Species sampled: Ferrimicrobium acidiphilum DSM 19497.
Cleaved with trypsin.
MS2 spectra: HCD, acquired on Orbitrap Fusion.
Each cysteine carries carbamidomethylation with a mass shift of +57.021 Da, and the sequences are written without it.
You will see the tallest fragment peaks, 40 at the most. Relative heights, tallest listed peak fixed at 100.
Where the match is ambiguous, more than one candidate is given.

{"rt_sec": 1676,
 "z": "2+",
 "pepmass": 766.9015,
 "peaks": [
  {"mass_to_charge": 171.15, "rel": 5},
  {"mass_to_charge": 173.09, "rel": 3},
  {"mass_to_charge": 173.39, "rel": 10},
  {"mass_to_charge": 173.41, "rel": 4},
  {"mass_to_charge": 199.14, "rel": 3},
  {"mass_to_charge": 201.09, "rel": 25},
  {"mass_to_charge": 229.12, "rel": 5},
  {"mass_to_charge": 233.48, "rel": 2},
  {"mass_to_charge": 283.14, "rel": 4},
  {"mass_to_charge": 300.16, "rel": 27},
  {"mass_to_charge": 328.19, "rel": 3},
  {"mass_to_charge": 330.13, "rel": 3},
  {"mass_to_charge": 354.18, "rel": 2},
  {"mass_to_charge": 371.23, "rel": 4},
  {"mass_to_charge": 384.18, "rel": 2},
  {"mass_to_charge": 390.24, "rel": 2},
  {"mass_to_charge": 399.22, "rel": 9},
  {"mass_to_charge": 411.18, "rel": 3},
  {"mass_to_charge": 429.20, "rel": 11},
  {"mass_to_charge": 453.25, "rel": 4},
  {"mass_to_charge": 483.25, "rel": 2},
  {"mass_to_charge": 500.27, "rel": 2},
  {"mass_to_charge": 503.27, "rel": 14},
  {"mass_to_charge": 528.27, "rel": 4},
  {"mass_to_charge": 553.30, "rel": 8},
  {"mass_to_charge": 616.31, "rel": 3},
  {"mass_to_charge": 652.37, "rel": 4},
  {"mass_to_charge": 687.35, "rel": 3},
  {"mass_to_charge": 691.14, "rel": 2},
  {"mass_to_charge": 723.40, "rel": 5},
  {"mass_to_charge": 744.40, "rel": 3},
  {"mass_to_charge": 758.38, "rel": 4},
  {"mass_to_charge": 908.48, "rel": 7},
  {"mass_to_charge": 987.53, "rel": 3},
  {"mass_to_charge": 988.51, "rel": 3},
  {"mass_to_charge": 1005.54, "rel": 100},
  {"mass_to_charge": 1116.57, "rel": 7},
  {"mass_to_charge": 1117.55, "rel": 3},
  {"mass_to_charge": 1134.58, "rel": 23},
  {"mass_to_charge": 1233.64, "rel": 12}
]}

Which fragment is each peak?
390.24 = y4+, 553.30 = y5+ +Y, 652.37 = y6+ +V, 723.40 = y7+ +A, 908.48 = y9+ +GQ, 1005.54 = y10+ +P, 503.27 = y10++, 1134.58 = y11+ +E, 1233.64 = y12+ +V, 201.09 = b2+ +AQ[Deamidated], 300.16 = b3+ +V, 399.22 = b4+ +V, 528.27 = b5+ +E, 987.53 = y10-H2O+, 988.51 = y10-NH3+, 1116.57 = y11-H2O+, 1117.55 = y11-NH3+, 173.09 = a2+, 371.23 = a4+, 171.15 = int. VV-CO, 199.14 = int. VV, 229.12 = int. Q[Deamidated]V, 283.14 = int. PGQ, 328.19 = int. Q[Deamidated]VV, 354.18 = int. PGQA, 453.25 = int. PGQAV, 616.31 = int. PGQAVY

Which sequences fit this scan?
AQ[Deamidated]VVEPGQAVYAATK
Posterior probability: 0.98

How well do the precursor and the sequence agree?
The deviation from the calculated m/z of 766.9014 is +0.1 ppm.

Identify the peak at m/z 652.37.
Ion: y6+. m/z: 652.37. Corresponds to the last 6 residues (VYAATK), charge 1+.

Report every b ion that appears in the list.
b2, b3, b4 and b5.

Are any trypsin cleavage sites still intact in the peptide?
Missed cleavages: none.